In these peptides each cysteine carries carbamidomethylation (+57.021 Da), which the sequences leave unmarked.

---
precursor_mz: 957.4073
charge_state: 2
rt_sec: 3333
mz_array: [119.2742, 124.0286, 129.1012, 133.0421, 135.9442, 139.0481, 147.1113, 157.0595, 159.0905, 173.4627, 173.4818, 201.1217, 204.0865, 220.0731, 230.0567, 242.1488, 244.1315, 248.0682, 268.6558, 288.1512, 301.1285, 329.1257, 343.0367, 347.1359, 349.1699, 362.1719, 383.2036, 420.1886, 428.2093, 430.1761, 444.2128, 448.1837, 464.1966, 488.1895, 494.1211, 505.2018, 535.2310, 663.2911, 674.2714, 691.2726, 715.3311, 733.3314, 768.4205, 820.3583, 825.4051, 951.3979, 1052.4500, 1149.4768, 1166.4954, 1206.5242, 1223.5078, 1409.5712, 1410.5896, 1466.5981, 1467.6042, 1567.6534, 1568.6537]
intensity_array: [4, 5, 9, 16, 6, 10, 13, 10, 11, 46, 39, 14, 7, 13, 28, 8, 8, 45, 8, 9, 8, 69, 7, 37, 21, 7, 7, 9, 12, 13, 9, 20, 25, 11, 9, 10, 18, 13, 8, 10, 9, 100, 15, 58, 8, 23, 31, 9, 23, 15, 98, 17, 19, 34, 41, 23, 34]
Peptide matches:
- CSVTGWGNTMSPTADSDK (99%)
Modifications: only the fixed ones | Calculated monoisotopic mass: 1912.7931 Da | Error: +3.6 ppm | Bonds covered: 14 of 17 | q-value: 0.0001 | Precursor neutral mass: 1912.800 Da | Order taken from the database: C1-S2, P12-T13, S16-D17
Fragment matches: 129.1012 y1-H2O, 133.0421 a1, 147.1113 y1, 159.0905 imm. W, 201.1217 VT internal, 220.0731 a2, 230.0567 b2-H2O, 244.1315 y2-H2O, 248.0682 b2, 288.1512 SVT internal, 301.1285 GWG internal, 329.1257 b3-H2O, 347.1359 b3, 349.1699 y3, 420.1886 a4, 430.1761 b4-H2O, 448.1837 b4, 464.1966 y4, 505.2018 b5, 535.2310 y5, 663.2911 a6, 691.2726 b6, 715.3311 y7-H2O, 733.3314 y7, 820.3583 y8, 951.3979 y9, 1052.4500 y10, 1149.4768 y11-NH3, 1166.4954 y11, 1223.5078 y12, 1409.5712 y13, 1466.5981 y14, 1467.6042 y14 13C, 1567.6534 y15, 1568.6537 y15 13C

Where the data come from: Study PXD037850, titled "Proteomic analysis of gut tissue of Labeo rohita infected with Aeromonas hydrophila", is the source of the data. Biological source: Labeo rohita. Conditions of this sample: material: intestine tissue; treatment: vehicle (PBS injection); time: 48 hours post infection. Proteins were proteolysed with trypsin. Fragment spectra were generated by HCD and measured on Orbitrap Fusion.